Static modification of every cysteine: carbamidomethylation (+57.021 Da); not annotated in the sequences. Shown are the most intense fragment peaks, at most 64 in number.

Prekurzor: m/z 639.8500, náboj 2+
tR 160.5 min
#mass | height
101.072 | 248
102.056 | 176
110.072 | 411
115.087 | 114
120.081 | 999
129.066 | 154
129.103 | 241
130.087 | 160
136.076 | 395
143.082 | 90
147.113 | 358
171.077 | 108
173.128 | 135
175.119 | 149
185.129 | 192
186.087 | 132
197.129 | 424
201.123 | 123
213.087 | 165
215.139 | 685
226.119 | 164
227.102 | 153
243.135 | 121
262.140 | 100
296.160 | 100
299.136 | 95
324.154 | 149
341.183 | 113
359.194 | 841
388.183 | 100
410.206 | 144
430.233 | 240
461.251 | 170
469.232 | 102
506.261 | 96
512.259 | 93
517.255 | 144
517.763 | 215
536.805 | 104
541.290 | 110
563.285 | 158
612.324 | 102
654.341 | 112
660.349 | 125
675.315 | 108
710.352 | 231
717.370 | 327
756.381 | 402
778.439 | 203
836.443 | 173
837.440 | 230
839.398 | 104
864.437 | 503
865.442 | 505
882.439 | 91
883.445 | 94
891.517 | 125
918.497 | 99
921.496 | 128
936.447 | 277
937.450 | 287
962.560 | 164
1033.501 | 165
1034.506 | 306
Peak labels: 101.072 is imm Q, 102.056 is imm E, 120.081 is imm F, 129.103 is y1-H2O, 130.087 is y1-NH3, 147.113 is y1, 171.077 is b2-H2O, 299.136 is b3-H2O, 388.183 is b4, 536.805 is y9-H2O++, 778.439 is y6, 891.517 is y7, 962.560 is y8
Leading candidate: STQAIFEILEK
How sure: 90%
Theoretical neutral mass: 1277.6867 Da
Error: -1.0 ppm
Cleavages seen: 4 of 10
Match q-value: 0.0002
Observed mass: 1277.685 Da
Order not fixed by the main ion series: S1-Q3, F6-E10
Probable co-eluting peptide: EIANLHGFPPEFGFPDK/3 at m/z 638.98, with 243.135 is b2, 262.140 is y2, 359.194 is y3, 506.261 is y4, 563.285 is y5, 710.352 is y6, 839.398 is y7, 936.447 is y8, 1033.501 is y9

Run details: The sample: organism: Gallus gallus; fraction: high-pH fraction 7. Proteolytic enzyme: trypsin. Peptides were fragmented with HCD and the spectra were recorded on Q Exactive.